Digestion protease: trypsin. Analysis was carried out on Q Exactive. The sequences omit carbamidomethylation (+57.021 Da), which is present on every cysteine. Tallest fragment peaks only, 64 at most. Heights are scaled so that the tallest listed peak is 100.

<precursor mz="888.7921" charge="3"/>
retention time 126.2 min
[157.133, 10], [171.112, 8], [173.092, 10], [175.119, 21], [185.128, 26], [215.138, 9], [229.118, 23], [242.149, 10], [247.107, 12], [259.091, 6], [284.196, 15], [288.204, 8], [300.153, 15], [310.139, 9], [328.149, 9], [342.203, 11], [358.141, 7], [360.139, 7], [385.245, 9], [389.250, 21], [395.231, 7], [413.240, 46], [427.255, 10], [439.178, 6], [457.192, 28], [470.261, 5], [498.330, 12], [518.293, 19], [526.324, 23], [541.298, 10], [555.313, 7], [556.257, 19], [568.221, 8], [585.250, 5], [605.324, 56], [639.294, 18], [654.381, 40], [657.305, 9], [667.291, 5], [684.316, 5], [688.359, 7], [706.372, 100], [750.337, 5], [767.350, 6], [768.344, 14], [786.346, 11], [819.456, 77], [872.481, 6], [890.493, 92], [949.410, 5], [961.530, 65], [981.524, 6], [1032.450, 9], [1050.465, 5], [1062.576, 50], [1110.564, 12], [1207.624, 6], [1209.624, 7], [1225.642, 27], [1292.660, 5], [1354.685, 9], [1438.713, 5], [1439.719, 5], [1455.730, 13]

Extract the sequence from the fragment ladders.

Precursor m/z 888.7921, charge 3+, neutral mass 2663.354 Da.

Beginning at water plus a proton (19.018), read the y ions from the C-terminus:
y1 175.119: +156.101 = R
y2 288.204: +113.085 = L/I
y3 389.250: +101.046 = T
y4 518.293: +129.043 = E
y5 605.324: +87.031 = S
y6 706.372: +101.048 = T
y7 819.456: +113.084 = L/I
y8 890.493: +71.037 = A
y9 961.530: +71.037 = A
y10 1062.576: +101.046 = T
y11 1225.642: +163.066 = Y
y12 1354.685: +129.043 = E
y13 1455.730: +101.045 = T
From the final y ion to the whole peptide (MH+): 1208.63 = an open gap

We read the b series from the N-terminus, starting from a proton (1.007):
b2 185.128: +184.121 = a mass that would fit A + L/I
b3 284.196: +99.068 = V
b4 413.240: +129.044 = E
b5 526.324: +113.084 = L/I
b6 654.381: +128.057 = Q
b ion 981.524: +327.143 = an open gap
b ion 1110.564: +129.040 = E
b ion 1209.624: +99.060 = V
b ion 1439.719: +230.095 = a mass that would fit E + T, or M + V

Reading, N- to C-terminus: <184.121>VELQ<327.143>EVTEYTAALTSETLR (unresolved stretches are given as masses). L stands for leucine or isoleucine, which have the same mass.

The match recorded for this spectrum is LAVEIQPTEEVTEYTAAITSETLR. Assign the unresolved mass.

184.121 = LA (calculated 184.121)
327.143 = PTE (calculated 327.143)
Calculated mass 2663.354 Da; observed 2663.354 Da.

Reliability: 99%
Peak annotations: a_2 (157.133) | internal AV (171.112) | internal TA (173.092) | y_1 (175.119) | b_2 (185.128) | internal IT (215.138) | internal VE (229.118) | internal IQ (242.149) | internal EE (259.091) | b_3 (284.196) | y_2 (288.204) | internal AVE (300.153) | internal PTE-H2O (310.139) | internal PTE (328.149) | internal VEI (342.203) | internal TEE (360.139) | a_4 (385.245) | y_3 (389.250) | b_4-H2O (395.231) | b_4 (413.240) | internal PTEE (457.192) | internal VEIQ (470.261) | a_5 (498.330) | y_4 (518.293) | b_5 (526.324) | internal PTEEV (556.257) | y_5 (605.324) | b_6 (654.381) | internal PTEEVT (657.305) | y_6-H2O (688.359) | y_6 (706.372) | y_7 (819.456) | y_8-H2O (872.481) | y_8 (890.493) | y_9 (961.530) | b_9 (981.524) | y_10 (1062.576) | b_10 (1110.564) | y_11-H2O (1207.624) | b_11 (1209.624) | y_11 (1225.642) | b_12-H2O (1292.660) | y_12 (1354.685) | y_13-NH3 (1438.713) | b_13 (1439.719) | y_13 (1455.730)